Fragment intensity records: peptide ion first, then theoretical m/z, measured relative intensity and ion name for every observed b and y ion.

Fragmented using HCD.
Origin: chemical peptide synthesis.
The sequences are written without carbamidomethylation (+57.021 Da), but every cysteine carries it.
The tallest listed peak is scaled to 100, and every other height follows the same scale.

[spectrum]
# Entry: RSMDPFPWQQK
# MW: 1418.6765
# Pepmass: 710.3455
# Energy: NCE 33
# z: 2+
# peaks
147.11 13 [y1]
275.17 7 [y2]
294.13 1 [b5(2+)]
375.18 3 [b3]
403.23 5 [y3]
416.19 4 [b7(2+)]
490.21 100 [b4]
509.23 2 [b8(2+)]
573.26 3 [b9(2+)]
587.26 8 [b5]
589.31 5 [y4]
686.36 26 [y5]
734.33 75 [b6]
831.38 3 [b7]
833.43 2 [y6]
930.48 18 [y7]
1017.46 22 [b8]
1145.52 18 [b9]
1273.58 5 [b10]

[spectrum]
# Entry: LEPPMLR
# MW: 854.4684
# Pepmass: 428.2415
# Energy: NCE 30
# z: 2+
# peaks
175.12 5 [y1]
243.13 16 [b2]
258.65 16 [y4(2+)]
288.20 2 [y2]
307.18 100 [y5(2+)]
419.24 5 [y3]
516.30 51 [y4]
613.35 86 [y5]
742.39 2 [y6]

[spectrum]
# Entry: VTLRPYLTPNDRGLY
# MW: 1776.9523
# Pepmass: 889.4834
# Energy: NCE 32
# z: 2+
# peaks
182.08 11 [y1]
201.12 3 [b2]
295.17 6 [y2]
470.31 32 [b4]
508.29 100 [y4]
623.31 5 [y5]
635.84 4 [b11(2+)]
654.83 4 [y11(2+)]
713.89 43 [b12(2+)]
730.42 11 [b6]
737.36 3 [y6]
742.40 10 [b13(2+)]
798.95 18 [b14(2+)]
834.41 23 [y7]
843.51 24 [b7]
935.46 12 [y8]
944.56 40 [b8]
1048.54 6 [y9]
1155.65 4 [b10]
1211.61 4 [y10]
1270.68 34 [b11]
1308.66 35 [y11]

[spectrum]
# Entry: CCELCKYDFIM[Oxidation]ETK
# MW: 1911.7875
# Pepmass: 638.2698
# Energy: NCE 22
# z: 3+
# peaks
147.11 12 [y1]
248.16 30 [y2]
321.07 35 [b2]
377.20 5 [y3]
392.70 7 [y6(2+)]
426.16 8 [b6(2+)]
450.11 23 [b3]
507.70 23 [b7(2+)]
524.24 28 [y4]
531.74 15 [y8(2+)]
563.20 18 [b4]
565.21 62 [b8(2+)]
595.79 25 [y9(2+)]
637.32 40 [y5]
675.81 48 [y10(2+)]
723.23 18 [b5]
732.35 52 [y11(2+)]
768.80 7 [b11(2+)]
784.39 45 [y6]
796.87 100 [y12(2+)]
833.32 18 [b12(2+)]
851.32 13 [b6]
876.89 25 [y13(2+)]
883.85 5 [b13(2+)]
899.42 43 [y7]
1062.48 23 [y8]
1129.41 7 [b8]
1276.48 3 [b9]

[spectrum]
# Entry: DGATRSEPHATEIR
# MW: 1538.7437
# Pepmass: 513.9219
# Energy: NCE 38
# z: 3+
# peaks
173.06 17 [b2]
175.12 24 [y1]
244.09 6 [b3]
288.20 63 [y2]
359.16 4 [b7(2+)]
363.70 39 [y6(2+)]
407.69 3 [b8(2+)]
412.22 23 [y7(2+)]
417.25 6 [y3]
476.22 19 [b9(2+)]
501.24 7 [b5]
511.74 5 [b10(2+)]
518.29 43 [y4]
520.26 1 [y9(2+)]
562.26 3 [b11(2+)]
588.27 7 [b6]
589.33 100 [y5]
598.31 1 [y10(2+)]
626.78 3 [b12(2+)]
648.84 4 [y11(2+)]
684.35 4 [y12(2+)]
712.87 3 [y13(2+)]
717.32 61 [b7]
726.39 20 [y6]
814.37 16 [b8]
823.44 6 [y7]
951.43 1 [b9]

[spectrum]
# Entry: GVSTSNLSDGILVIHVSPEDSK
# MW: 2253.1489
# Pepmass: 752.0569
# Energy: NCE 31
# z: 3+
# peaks
147.11 22 [y1]
157.10 43 [b2]
234.14 42 [y2]
244.13 16 [b3]
345.18 4 [b4]
349.17 7 [y3]
449.72 7 [y8(2+)]
575.27 35 [y5]
612.34 6 [y11(2+)]
659.34 7 [b7]
662.30 53 [y6]
697.39 26 [y13(2+)]
746.37 7 [b8]
754.90 23 [y14(2+)]
761.37 30 [y7]
798.42 100 [y15(2+)]
854.96 25 [y16(2+)]
898.43 63 [y8]
911.98 28 [y17(2+)]
955.50 28 [y18(2+)]
1006.02 7 [y19(2+)]
1011.51 52 [y9]
1031.50 7 [b11]
1049.54 18 [y20(2+)]
1110.58 37 [y10]
1223.66 38 [y11]
1243.65 5 [b13]
1393.77 6 [y13]
1595.83 14 [y15]

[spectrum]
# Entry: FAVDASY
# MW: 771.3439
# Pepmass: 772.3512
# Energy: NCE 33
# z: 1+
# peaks
182.08 12 [y1]
219.11 100 [b2]
269.11 37 [y2]
318.18 12 [b3]
340.15 4 [y3]
433.21 30 [b4]
455.18 4 [y4]
504.25 6 [b5]
554.25 2 [y5]
591.28 3 [b6]

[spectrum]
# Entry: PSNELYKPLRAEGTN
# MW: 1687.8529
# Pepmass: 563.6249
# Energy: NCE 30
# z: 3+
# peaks
133.06 58 [y1]
185.09 14 [b2]
234.11 5 [y2]
291.13 4 [y3]
299.14 8 [b3]
416.71 4 [b7(2+)]
428.18 32 [b4]
429.23 27 [y8(2+)]
493.27 8 [y9(2+)]
541.26 24 [b5]
631.35 10 [y11(2+)]
647.31 5 [y6]
695.87 8 [y12(2+)]
699.87 7 [b12(2+)]
704.33 19 [b6]
728.38 10 [b13(2+)]
752.89 25 [y13(2+)]
760.39 6 [y7]
778.91 38 [b14(2+)]
796.41 70 [y14(2+)]
832.42 10 [b7]
857.45 100 [y8]
985.54 10 [y9]
1148.61 5 [y10]

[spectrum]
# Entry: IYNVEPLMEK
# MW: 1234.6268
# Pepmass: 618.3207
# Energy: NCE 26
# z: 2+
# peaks
147.11 2 [y1]
276.16 3 [y2]
277.15 32 [b2]
391.20 23 [b3]
407.20 4 [y3]
480.25 3 [y8(2+)]
490.27 5 [b4]
561.78 7 [y9(2+)]
617.33 41 [y5]
619.31 2 [b5]
746.38 35 [y6]
845.44 29 [y7]
959.49 100 [y8]
960.49 28 [b8]
1122.55 22 [y9]

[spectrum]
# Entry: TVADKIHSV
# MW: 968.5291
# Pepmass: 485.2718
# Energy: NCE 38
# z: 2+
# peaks
118.09 5 [y1]
201.12 47 [b2]
205.12 16 [y2]
272.16 3 [b3]
292.18 2 [y5(2+)]
342.18 100 [y3]
349.70 3 [y6(2+)]
385.21 10 [y7(2+)]
387.19 2 [b4]
434.75 3 [y8(2+)]
455.26 12 [y4]
515.28 2 [b5]
583.36 13 [y5]
628.37 3 [b6]
698.38 10 [y6]
769.42 34 [y7]
868.49 1 [y8]

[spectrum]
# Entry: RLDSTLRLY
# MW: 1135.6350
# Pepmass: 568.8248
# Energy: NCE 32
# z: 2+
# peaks
182.08 20 [y1]
270.19 9 [b2]
295.17 17 [y2]
385.22 86 [b3]
421.75 94 [b7(2+)]
434.23 14 [y7(2+)]
451.27 6 [y3]
472.25 6 [b4]
478.29 20 [b8(2+)]
564.35 6 [y4]
573.30 37 [b5]
665.40 6 [y5]
686.38 23 [b6]
752.43 100 [y6]
867.46 31 [y7]
980.54 34 [y8]

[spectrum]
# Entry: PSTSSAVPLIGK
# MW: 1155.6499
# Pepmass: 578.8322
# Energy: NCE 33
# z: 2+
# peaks
147.11 6 [y1]
185.09 22 [b2]
204.13 29 [y2]
286.14 6 [b3]
317.22 24 [y3]
373.17 4 [b4]
430.30 4 [y4]
460.20 1 [b5]
527.36 100 [y5]
531.24 11 [b6]
626.42 11 [y6]
630.31 17 [b7]
697.46 10 [y7]
727.36 2 [b8]
784.49 19 [y8]
840.45 6 [b9]
871.52 22 [y9]
953.53 2 [b10]
972.57 25 [y10]
1059.60 28 [y11]